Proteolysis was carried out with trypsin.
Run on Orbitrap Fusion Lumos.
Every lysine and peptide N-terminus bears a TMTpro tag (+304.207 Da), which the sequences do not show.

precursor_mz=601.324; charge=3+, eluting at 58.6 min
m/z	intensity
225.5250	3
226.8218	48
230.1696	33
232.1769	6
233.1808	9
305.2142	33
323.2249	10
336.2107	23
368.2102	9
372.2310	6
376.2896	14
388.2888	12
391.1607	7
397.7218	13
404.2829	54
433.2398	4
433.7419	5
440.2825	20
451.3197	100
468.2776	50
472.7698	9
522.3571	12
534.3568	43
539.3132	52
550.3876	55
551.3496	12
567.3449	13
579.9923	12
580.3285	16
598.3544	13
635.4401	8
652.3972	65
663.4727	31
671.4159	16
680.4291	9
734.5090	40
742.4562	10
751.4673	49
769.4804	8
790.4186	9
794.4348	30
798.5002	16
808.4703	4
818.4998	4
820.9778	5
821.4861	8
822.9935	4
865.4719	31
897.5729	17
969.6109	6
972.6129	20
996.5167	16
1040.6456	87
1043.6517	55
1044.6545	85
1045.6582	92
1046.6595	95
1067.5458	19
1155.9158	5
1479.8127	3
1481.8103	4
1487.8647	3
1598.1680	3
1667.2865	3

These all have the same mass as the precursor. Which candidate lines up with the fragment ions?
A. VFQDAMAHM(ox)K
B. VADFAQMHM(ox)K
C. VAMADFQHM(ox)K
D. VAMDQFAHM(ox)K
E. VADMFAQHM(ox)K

Answer: A (VFQDAMAHM(ox)K). Matched b and y ions stand at 9 for A, 5 for B, 5 for C, 6 for D and 5 for E.

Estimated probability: 99%
Peak assignments: 305.21 [cleaved tag], 336.21 [y3-CH4SO²⁺], 368.21 [y3²⁺], 376.29 [a1], 404.28 [b1], 451.32 [y1], 534.36 [y2-CH4SO], 551.35 [b2], 579.99 [parent-CH4SO³⁺], 580.33 [parent-CH4SO³⁺ iso1], 598.35 [y2], 671.42 [y3-CH4SO], 742.46 [y4-CH4SO], 794.43 [b4], 865.47 [b5], 996.52 [b6], 1067.55 [b7]